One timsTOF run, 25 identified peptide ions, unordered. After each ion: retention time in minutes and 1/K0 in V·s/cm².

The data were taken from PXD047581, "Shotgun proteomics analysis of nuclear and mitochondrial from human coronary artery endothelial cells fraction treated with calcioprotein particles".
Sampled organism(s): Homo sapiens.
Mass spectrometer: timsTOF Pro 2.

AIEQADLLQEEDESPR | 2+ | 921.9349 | 26.3 min | 1.093
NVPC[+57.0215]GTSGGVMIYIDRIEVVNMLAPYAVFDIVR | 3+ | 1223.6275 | 54.0 min | 1.186
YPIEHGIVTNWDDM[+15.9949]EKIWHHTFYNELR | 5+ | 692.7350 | 46.2 min | 0.945
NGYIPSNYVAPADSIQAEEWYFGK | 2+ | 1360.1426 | 46.4 min | 1.339
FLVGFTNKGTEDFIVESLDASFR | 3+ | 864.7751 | 51.1 min | 1.132
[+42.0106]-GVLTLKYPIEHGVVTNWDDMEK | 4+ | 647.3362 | 42.7 min | 0.908
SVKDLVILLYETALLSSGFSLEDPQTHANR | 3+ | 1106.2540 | 54.4 min | 1.117
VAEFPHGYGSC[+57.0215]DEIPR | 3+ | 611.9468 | 22.6 min | 0.851
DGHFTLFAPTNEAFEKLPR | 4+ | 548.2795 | 40.2 min | 0.866
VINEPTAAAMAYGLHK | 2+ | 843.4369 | 26.1 min | 1.145
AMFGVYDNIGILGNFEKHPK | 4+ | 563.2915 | 42.5 min | 0.824
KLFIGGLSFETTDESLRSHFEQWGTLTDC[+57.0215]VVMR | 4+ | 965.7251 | 49.3 min | 1.050
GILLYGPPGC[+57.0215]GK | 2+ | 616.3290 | 28.6 min | 0.926
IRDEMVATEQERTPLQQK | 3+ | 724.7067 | 15.9 min | 0.939
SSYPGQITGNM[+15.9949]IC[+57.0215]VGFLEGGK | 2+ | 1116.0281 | 40.7 min | 1.222
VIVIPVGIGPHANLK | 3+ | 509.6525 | 35.0 min | 0.856
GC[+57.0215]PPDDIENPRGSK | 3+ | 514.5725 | 9.6 min | 0.769
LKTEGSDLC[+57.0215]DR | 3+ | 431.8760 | 8.8 min | 0.731
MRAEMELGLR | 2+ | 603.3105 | 20.2 min | 0.925
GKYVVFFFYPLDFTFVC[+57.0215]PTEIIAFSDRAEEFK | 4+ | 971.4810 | 54.0 min | 1.113
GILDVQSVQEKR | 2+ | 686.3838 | 19.1 min | 1.005
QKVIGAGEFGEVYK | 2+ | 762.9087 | 22.0 min | 1.018
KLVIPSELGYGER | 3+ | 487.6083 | 27.1 min | 0.770
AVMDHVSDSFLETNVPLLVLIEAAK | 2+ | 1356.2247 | 53.1 min | 1.479
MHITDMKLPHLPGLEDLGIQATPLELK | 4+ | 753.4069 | 49.2 min | 0.893